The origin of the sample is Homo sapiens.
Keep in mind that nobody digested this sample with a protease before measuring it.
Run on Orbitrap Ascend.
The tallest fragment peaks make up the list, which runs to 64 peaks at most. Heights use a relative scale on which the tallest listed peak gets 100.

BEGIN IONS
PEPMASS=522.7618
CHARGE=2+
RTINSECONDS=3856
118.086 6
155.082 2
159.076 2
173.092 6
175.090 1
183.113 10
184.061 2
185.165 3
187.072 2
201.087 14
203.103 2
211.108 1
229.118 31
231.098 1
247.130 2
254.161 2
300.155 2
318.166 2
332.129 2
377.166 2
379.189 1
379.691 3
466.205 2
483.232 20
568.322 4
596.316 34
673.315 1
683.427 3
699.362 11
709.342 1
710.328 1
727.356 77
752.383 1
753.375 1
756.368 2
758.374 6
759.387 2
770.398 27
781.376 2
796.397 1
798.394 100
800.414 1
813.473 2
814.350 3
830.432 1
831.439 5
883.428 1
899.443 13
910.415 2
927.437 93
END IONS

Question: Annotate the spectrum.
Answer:
y1: 118.09
y2: 247.13
y3: 318.17
b2: 254.16
b4: 483.23
b5: 596.32
b6: 727.36
b7: 798.39
b8: 927.44
y2-H2O: 229.12
y3-H2O: 300.16
b4-NH3: 466.21
b6-H2O: 709.34
b6-NH3: 710.33
b8-NH3: 910.42
a5: 568.32
a6: 699.36
a7: 770.40
a8: 899.44
int. AE-CO: 173.09
int. AE: 201.09
int. MAE: 332.13

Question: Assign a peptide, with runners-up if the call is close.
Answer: RPNDIMAEV
How sure: very strong

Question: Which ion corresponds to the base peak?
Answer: Peak at m/z 798.394, assigned b7: the first 7 residues (RPNDIMA), charge 1+.

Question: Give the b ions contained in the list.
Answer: b2, b4, b5, b6, b7 and b8.

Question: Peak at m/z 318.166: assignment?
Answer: Peak at m/z 318.166, assigned y3: the last 3 residues (AEV), charge 1+.

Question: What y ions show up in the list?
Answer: y1, y2 and y3.